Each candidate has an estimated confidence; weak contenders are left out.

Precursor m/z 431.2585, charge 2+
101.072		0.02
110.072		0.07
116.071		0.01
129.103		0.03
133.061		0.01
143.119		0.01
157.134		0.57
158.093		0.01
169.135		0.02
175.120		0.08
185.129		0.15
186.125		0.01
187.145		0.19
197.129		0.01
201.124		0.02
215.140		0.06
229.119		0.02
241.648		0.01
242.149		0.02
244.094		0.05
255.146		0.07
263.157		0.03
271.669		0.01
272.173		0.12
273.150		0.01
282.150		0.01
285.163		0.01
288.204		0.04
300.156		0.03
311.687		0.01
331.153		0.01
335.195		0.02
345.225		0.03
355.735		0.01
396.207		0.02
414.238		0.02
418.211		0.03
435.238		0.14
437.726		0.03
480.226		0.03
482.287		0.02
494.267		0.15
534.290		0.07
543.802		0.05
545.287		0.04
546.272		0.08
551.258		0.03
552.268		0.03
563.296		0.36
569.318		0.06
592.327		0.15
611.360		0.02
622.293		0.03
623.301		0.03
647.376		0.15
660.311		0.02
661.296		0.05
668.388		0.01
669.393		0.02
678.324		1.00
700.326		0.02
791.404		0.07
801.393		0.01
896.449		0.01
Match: TILGAASTK, 90%
Precursor error: +6.6 ppm
Cleavages seen: 3 of 8
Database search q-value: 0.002
Measured neutral mass: 860.502 Da
Order not fixed by the main ion series: T1-I2, G4-A6, S7-K9
Ion assignments:
mz,ion
129.10,y1-H2O
187.15,a2
197.13,b2-H2O
215.14,b2
335.20,y3
534.29,y6
647.38,y7
Another precursor seems to contribute: HGDVAAAVSHGLR [z=3] - y1 175.12, y2 288.20, y3 345.23, y4 482.29, b6 551.26, y5 569.32, b7 622.29, y6 668.39

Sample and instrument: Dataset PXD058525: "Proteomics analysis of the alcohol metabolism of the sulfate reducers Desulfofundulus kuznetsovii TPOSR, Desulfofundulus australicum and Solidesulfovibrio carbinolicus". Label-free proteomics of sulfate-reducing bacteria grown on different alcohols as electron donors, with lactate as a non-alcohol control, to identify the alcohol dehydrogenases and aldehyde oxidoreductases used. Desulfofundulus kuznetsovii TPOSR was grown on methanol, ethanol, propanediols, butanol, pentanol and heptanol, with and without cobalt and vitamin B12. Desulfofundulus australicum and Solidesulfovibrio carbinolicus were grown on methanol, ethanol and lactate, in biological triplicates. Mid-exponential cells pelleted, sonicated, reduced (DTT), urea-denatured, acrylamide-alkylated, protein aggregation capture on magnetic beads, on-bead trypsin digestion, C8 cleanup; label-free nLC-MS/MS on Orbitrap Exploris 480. Enzyme used for proteolysis: trypsin. The fragmentation method was HCD, and the measurements were made on Orbitrap Exploris 480.